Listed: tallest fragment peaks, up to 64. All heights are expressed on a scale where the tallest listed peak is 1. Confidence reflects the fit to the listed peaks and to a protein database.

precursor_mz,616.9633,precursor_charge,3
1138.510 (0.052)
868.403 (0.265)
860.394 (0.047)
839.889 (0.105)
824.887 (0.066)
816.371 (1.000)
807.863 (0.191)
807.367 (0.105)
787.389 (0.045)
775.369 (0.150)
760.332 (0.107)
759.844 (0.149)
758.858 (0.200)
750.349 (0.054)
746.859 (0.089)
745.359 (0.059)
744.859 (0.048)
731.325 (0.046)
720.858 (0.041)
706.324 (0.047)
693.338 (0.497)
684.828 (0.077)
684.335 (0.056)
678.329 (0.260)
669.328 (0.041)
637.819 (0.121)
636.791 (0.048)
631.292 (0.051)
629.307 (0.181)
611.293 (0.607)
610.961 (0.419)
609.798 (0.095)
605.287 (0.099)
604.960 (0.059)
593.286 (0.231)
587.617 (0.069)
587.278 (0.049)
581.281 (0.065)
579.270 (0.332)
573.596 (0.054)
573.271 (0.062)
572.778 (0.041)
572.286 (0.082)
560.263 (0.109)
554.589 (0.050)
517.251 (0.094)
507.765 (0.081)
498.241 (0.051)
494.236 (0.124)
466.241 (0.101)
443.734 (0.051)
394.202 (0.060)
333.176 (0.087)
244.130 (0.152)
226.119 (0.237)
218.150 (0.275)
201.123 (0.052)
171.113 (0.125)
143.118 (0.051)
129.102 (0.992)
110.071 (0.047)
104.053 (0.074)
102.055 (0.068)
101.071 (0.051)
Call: LGEGHHRVQENQMDKA
Assignment confidence: near certain, 99%
Competing matches: n/a
Molecular formula: C75H121N27O26S
Precursor mass error: -0.9 ppm
Intensity explained: 70%
Bond coverage: 14 of 15
Source protein: Secretogranin-1 (CHGB, P05060)
Species: Homo sapiens
Assignments:
1138.510 (0.052) [none]
868.403 (0.265) [y15^2+]
860.394 (0.047) [none]
839.889 (0.105) [y14^2+]
824.887 (0.066) [none]
816.371 (1.000) [b14^2+]
807.863 (0.191) [b14-NH3^2+]
807.367 (0.105) [b14-H2O^2+]
787.389 (0.045) [b7]
775.369 (0.150) [y13^2+]
760.332 (0.107) [none]
759.844 (0.149) [none]
758.858 (0.200) [b13^2+]
750.349 (0.054) [b13-NH3^2+]
746.859 (0.089) [y12^2+]
745.359 (0.059) [none]
744.859 (0.048) [none]
731.325 (0.046) [none]
720.858 (0.041) [none]
706.324 (0.047) [y6]
693.338 (0.497) [b12^2+]
684.828 (0.077) [b12-NH3^2+]
684.335 (0.056) [b12-H2O^2+]
678.329 (0.260) [y11^2+]
669.328 (0.041) [y11-H2O^2+]
637.819 (0.121) [none]
636.791 (0.048) [none]
631.292 (0.051) [b6]
629.307 (0.181) [b11^2+]
611.293 (0.607) [precursor-NH3^3+]
610.961 (0.419) [precursor-H2O^3+]
609.798 (0.095) [y10^2+]
605.287 (0.099) [none]
604.960 (0.059) [none]
593.286 (0.231) [none]
587.617 (0.069) [none]
587.278 (0.049) [none]
581.281 (0.065) [none]
579.270 (0.332) [y15^3+]
573.596 (0.054) [none]
573.271 (0.062) [none]
572.778 (0.041) [none]
572.286 (0.082) [b10^2+]
560.263 (0.109) [y14^3+]
554.589 (0.050) [none]
517.251 (0.094) [y13^3+]
507.765 (0.081) [b9^2+]
498.241 (0.051) [none]
494.236 (0.124) [b5]
466.241 (0.101) [a5]
443.734 (0.051) [b8^2+]
394.202 (0.060) [b7^2+]
333.176 (0.087) [y3]
244.130 (0.152) [internal DK]
226.119 (0.237) [none]
218.150 (0.275) [y2]
201.123 (0.052) [y2-NH3]
171.113 (0.125) [b2]
143.118 (0.051) [a2]
129.102 (0.992) [none]
110.071 (0.047) [immonium H]
104.053 (0.074) [immonium M]
102.055 (0.068) [immonium E]
101.071 (0.051) [immonium Q]

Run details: Taxon: Homo sapiens. The workflow contained no protease digestion step. Acquired on Orbitrap Exploris 480.